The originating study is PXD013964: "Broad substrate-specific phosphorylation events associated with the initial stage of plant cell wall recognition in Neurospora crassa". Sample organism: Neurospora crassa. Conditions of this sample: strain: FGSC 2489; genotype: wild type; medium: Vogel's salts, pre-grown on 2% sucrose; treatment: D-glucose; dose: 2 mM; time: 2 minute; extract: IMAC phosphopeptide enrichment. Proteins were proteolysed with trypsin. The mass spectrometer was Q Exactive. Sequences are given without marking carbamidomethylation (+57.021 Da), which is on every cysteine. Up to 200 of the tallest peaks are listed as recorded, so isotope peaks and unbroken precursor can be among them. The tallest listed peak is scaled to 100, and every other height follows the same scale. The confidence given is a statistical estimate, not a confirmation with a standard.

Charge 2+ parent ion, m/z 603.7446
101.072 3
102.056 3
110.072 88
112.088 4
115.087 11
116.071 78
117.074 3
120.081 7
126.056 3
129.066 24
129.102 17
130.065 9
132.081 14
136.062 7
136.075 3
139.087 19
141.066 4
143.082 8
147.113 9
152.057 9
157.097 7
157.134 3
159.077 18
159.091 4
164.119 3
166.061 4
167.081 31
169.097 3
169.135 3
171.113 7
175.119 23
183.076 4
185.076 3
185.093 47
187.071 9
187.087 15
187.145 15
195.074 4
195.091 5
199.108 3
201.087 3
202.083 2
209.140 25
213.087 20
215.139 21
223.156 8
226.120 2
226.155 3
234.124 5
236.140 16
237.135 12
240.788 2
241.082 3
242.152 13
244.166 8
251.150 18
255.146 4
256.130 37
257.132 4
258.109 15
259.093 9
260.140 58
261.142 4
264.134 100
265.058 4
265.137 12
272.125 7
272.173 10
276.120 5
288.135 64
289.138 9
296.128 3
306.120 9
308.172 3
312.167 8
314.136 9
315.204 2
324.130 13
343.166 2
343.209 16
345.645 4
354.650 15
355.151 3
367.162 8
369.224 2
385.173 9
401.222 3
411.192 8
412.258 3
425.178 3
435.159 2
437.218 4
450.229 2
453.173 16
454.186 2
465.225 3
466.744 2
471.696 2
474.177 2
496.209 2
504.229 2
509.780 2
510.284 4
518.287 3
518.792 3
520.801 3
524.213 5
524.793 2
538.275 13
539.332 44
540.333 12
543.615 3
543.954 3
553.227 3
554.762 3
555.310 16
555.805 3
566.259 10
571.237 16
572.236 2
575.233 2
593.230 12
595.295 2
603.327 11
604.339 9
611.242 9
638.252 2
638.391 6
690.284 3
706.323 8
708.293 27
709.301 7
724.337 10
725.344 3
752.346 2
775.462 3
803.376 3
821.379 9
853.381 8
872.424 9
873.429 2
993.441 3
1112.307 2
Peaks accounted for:
116.071 → y1 +P
553.227 → y9++
288.135 → b2 +TW
401.222 → b3 +I
538.275 → b4 +H
595.295 → b5 +G
724.337 → b6 +E
853.381 → b7 +E
185.093 → y2-H3PO4
265.058 → y2-H2O
256.130 → y3-H3PO4
385.173 → y4-H3PO4
571.237 → y6-H3PO4
708.293 → y7-H3PO4
354.650 → y7-H3PO4++
821.379 → y8-H3PO4
411.192 → y8-H3PO4++
504.229 → y9-H3PO4++
706.323 → b6-H2O
993.441 → b9-H3PO4
260.140 → a2
510.284 → a4
554.762 → prec-H3PO4++
306.120 → HGE-H2O internal
308.172 → IHG internal
324.130 → HGE internal
453.173 → HGEE internal
102.056 → Imm-E
110.072 → Imm-H
159.091 → Imm-W
117.074 → y1 isotope
257.132 → y3-H3PO4 isotope
261.142 → a2 isotope
289.138 → b2 isotope
355.151 → y7-H3PO4++ isotope
572.236 → y6-H3PO4 isotope
709.301 → y7-H3PO4 isotope
725.344 → b6 isotope
Candidate peptides:
1. TWIHGEEAS[Phospho]P, very strong
Modified residues: phosphorylation on S9
Monoisotopic mass: 1205.4754 Da
Precursor mass error: -0.6 ppm
Intensity explained: 40%
From protein: Uncharacterized protein (NCU05579, Q7S6Y4)
Taxon: Neurospora crassa
Residues whose order the peaks leave open: A8-S9